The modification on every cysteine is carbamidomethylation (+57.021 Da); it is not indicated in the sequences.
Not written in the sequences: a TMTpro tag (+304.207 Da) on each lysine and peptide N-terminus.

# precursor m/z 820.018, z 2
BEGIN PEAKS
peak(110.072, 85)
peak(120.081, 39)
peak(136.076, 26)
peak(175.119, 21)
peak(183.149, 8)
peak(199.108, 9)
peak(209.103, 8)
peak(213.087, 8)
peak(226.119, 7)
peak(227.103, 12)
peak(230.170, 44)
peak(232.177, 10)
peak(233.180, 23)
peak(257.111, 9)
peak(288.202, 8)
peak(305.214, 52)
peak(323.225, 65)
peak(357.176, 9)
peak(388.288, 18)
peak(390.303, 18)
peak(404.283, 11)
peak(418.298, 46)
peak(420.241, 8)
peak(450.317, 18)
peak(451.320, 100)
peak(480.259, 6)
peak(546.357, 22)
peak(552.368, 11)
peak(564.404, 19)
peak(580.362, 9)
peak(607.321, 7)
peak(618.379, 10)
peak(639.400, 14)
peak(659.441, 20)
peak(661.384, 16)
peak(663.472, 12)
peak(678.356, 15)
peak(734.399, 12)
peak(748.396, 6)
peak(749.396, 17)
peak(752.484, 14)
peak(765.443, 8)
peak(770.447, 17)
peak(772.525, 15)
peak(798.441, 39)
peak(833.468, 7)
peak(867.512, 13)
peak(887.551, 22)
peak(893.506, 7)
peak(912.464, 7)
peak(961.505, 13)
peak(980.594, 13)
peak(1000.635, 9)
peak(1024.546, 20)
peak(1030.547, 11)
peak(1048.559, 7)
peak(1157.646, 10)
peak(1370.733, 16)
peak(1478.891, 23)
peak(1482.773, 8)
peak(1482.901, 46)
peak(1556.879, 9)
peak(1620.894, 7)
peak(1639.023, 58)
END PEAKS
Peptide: IQIIDLSTK
Estimated confidence: almost certain, 99%
Next best: -
Modified residues: only the fixed ones; Theoretical neutral mass: 1638.0213 Da; Species: Python bivittatus; Order not shown by the fragments: none
Explained peaks: tag ion 305.21 | a1 390.30 | b1 418.30 | y1 451.32 | b2 546.36 | y2 552.37 | y3 639.40 | b3 659.44 | y4 752.48 | b4 772.53 | y5 867.51 | b5 887.55 | y6 980.59 | b6 1000.64 | parent 1639.02

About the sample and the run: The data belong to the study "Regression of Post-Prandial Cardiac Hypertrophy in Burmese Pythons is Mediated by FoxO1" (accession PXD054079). Derived from Python bivittatus. Recorded for this sample: material: heart ventricle tissue; mixed: pooled feeding timepoints (TMT multiplex). The sample was digested using trypsin. Spectrometer: Q Exactive HF-X. The peak lists were processed by MaxQuant, which moves fragments of known charge to their 1+ m/z.